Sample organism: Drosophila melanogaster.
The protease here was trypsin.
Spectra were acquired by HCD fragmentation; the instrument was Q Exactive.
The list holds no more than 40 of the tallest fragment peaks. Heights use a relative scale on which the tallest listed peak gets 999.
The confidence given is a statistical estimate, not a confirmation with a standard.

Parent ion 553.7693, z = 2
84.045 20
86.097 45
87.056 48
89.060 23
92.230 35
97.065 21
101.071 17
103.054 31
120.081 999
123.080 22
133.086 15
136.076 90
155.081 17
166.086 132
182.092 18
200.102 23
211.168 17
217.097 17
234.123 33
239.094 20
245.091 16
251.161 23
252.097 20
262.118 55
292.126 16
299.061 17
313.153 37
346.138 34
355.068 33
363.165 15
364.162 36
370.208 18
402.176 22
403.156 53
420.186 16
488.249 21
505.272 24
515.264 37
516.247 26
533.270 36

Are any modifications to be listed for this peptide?
No, there is none to report.

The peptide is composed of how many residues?
A total of 9 residues.

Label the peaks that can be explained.
y1 +F = 166.086 | y2 +F = 313.153 | b2 +QA = 200.102 | b3 +Y = 363.165 | b4 +G = 420.186 | b5 +L = 533.270 | b2-H2O = 182.092 | b3-NH3 = 346.138 | b4-H2O = 402.176 | b4-NH3 = 403.156 | b5-H2O = 515.264 | b5-NH3 = 516.247 | a1 = 101.071 | a5 = 505.272 | int(FN-CO) = 234.123 | int(FN) = 262.118 | int(AYG) = 292.126 | immonium Q-NH3 = 84.045 | immonium L/I = 86.097 | immonium N = 87.056 | immonium F = 120.081 | immonium Y = 136.076

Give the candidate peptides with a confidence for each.
QAYGLFNFF
Estimated confidence: confident, 99%

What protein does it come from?
Larval serum protein 1 gamma chain (Lsp1gamma, P11997), residues 104 to 112; it is shared, with other genes numbering 1.

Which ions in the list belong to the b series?
b2, b3, b4 and b5.

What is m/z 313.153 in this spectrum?
For m/z 313.153, the assignment is y2: the last 2 residues (FF), charge 1+.